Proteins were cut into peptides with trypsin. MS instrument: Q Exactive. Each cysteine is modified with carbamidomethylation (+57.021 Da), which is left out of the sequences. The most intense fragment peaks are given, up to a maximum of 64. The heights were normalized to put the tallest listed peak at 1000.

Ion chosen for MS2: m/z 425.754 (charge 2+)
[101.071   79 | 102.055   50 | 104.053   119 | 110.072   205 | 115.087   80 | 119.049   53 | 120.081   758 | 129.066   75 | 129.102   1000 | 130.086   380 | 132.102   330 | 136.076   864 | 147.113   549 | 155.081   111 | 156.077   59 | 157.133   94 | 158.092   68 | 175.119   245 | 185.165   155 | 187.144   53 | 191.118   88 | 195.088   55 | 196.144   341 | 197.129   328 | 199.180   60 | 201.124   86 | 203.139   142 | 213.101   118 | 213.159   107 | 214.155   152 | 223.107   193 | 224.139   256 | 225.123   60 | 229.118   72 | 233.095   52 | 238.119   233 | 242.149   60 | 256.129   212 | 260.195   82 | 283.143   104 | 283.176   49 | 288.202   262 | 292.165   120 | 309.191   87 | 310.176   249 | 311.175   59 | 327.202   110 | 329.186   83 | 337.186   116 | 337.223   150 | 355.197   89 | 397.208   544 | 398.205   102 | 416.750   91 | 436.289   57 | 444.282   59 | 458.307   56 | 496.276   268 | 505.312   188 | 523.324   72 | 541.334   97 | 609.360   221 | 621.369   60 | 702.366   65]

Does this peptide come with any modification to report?
No reportable modification.

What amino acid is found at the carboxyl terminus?
K = lysine.

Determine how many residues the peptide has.
7 residues.

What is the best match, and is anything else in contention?
QLLVSYK
Chance of being right: 0.99

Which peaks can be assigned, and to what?
147.113 is y1+ | 310.176 is y2+ | 397.208 is y3+ | 496.276 is y4+ | 609.360 is y5+ | 242.149 is b2+ | 541.334 is b5+ | 129.102 is y1-H2O+ | 130.086 is y1-NH3+ | 292.165 is y2-H2O+ | 224.139 is b2-H2O+ | 225.123 is b2-NH3+ | 337.223 is b3-H2O+ | 436.289 is b4-H2O+ | 523.324 is b5-H2O+ | 101.071 is a1+ | 214.155 is a2+ | 416.750 is parent-H2O++ | 136.076 is Imm-Y

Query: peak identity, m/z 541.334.
m/z: 541.334 | Ion: b5+ | Description: the first 5 residues (QLLVS), charge 1+

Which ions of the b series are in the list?
b2 and b5.